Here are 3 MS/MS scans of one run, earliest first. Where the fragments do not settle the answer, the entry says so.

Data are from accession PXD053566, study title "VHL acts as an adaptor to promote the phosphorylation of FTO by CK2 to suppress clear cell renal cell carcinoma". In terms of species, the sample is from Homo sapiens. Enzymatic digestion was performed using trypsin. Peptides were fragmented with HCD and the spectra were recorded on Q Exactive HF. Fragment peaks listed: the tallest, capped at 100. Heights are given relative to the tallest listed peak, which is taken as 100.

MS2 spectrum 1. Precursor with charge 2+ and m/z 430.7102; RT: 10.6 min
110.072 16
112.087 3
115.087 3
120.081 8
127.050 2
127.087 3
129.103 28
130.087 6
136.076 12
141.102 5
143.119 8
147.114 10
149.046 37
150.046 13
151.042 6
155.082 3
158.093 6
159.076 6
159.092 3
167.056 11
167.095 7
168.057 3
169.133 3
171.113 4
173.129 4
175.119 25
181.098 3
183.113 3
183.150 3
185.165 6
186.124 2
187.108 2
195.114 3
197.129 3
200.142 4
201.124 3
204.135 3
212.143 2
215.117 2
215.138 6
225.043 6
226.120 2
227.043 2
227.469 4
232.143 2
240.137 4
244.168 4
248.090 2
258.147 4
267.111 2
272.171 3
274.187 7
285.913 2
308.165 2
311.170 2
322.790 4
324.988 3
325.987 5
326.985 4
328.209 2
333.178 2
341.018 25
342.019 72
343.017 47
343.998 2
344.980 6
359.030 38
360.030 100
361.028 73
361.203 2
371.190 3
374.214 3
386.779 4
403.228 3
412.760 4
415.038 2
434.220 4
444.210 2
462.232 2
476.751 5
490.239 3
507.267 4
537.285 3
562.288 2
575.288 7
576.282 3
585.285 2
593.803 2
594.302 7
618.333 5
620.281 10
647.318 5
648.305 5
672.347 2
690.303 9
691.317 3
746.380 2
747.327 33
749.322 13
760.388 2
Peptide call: unknown

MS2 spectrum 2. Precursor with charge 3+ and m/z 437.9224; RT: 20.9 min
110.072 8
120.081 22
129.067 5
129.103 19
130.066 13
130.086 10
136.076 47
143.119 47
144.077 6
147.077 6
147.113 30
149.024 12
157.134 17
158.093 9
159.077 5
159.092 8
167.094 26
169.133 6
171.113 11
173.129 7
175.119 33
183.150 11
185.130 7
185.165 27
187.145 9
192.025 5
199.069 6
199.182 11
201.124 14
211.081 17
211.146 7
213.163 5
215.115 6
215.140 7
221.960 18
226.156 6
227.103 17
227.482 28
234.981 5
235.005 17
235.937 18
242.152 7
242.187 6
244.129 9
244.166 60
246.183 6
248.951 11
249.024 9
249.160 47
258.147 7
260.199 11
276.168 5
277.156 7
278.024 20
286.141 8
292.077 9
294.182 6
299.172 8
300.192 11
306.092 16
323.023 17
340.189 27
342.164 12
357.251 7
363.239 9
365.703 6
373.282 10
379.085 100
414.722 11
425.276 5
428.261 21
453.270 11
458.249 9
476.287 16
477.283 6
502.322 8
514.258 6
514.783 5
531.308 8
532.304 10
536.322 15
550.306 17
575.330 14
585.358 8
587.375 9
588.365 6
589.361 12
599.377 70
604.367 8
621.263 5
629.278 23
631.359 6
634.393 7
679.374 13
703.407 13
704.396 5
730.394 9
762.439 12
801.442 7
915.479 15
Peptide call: IVALNAH[Carbamidomethyl]TFLR, uncertain
Fragment annotation:
ion	m/z
Imm-H	110.072
Imm-F	120.081
y1-NH3	158.093
y1	175.119
a2	185.165
b2	213.163
y5++	365.703
y7++	458.249
y8++	514.783
y4	536.322
y9++	550.306
y5	730.394
y6	801.442
y7	915.479

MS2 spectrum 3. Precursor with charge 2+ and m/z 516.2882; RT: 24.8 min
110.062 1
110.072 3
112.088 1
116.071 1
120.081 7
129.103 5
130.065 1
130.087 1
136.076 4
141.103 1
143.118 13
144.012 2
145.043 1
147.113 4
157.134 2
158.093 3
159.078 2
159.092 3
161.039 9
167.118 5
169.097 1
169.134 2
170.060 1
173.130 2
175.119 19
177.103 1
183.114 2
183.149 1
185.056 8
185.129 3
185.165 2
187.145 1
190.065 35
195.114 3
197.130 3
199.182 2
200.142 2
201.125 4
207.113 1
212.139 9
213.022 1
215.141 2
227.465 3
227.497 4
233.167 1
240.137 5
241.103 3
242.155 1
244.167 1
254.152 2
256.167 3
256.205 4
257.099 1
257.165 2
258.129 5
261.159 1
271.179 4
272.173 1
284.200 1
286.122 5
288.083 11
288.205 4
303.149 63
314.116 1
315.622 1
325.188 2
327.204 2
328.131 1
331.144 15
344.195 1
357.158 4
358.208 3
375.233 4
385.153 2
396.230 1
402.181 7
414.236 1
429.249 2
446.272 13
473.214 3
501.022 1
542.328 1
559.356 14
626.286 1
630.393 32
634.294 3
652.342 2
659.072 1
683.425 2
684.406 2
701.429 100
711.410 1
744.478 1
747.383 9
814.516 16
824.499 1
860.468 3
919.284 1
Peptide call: [Carbamidomethyl]-C[Carbamidomethyl]LAALASLR, favoured
Fragment annotation:
ion	m/z
Imm-R-NH3	112.088
int(LA-CO)	157.134
y1-NH3	158.093
int(AS)	159.078
int(SL-CO)	173.130
y1	175.119
int(SL-H2O)	183.114
int(LA)	185.129
a1	190.065
int(SL)	201.125
int(LAA)	256.167
y2-NH3	271.179
y2	288.205
a2	303.149
int(AALA)	327.204
b2	331.144
y3-NH3	358.208
y3	375.233
b3	402.181
y4-NH3	429.249
y4	446.272
b4	473.214
y5-NH3	542.328
y5	559.356
y6	630.393
y7-H2O	683.425
y7-NH3	684.406
y7	701.429
y8	814.516